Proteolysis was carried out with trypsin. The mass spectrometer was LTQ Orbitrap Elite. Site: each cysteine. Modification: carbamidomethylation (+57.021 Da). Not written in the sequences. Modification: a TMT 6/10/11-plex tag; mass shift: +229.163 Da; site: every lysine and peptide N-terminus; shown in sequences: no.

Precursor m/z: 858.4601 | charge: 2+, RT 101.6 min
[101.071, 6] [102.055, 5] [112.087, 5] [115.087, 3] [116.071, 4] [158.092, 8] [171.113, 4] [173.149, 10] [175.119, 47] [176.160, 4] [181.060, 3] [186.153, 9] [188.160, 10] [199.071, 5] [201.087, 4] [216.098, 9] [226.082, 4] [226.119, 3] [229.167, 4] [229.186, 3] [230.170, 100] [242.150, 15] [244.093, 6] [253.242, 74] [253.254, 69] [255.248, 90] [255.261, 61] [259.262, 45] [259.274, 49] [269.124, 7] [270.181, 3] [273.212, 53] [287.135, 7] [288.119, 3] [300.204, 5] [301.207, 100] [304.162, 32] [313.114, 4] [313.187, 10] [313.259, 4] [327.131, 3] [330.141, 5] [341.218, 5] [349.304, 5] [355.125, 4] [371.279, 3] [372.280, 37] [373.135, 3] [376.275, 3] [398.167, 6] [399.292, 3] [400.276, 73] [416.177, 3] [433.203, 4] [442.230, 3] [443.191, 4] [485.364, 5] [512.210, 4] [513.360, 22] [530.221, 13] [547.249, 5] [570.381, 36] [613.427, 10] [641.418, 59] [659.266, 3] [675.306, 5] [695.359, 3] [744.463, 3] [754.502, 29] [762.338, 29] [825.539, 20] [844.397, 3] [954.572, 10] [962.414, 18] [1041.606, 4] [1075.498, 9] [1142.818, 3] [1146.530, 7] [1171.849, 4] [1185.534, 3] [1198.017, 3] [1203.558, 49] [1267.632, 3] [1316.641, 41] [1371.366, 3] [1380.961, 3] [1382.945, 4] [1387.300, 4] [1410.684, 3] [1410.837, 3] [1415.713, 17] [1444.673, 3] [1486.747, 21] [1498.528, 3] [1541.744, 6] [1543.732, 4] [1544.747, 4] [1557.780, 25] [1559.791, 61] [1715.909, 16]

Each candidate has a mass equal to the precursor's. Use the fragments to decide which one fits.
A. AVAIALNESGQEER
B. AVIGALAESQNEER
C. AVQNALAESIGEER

(B)
Per candidate, the matched b and y ions number 7 for A, 20 for B and 7 for C.

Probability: 0.99
Ion assignments: 101.071: immonium Q, 102.055: immonium E, 112.087: immonium R-NH3, 158.092: y1-NH3, 171.113: IG internal, 175.119: y1, 201.087: AE internal, 216.098: SQ internal, 226.082: NE-H2O internal, 230.170: intact tag, 242.150: IGA internal, 244.093: NE internal, 270.181: VIG internal, 273.212: a1, 287.135: y2-NH3, 288.119: AES internal, 301.207: b1, 304.162: y2, 313.187: GALA internal, 330.141: SQN internal, 341.218: VIGA internal, 355.125: NEE-H2O internal, 372.280: a2, 373.135: NEE internal, 400.276: b2, 416.177: y3-NH3, 433.203: y3, 485.364: a3, 513.360: b3, 530.221: y4-NH3, 547.249: y4, 570.381: b4, 613.427: a5, 641.418: b5, 675.306: y5, 754.502: b6, 762.338: y6, 825.539: b7, 962.414: y8, 1041.606: b9, 1075.498: y9, 1146.530: y10, 1203.558: y11, 1316.641: y12, 1415.713: y13, 1715.909: prec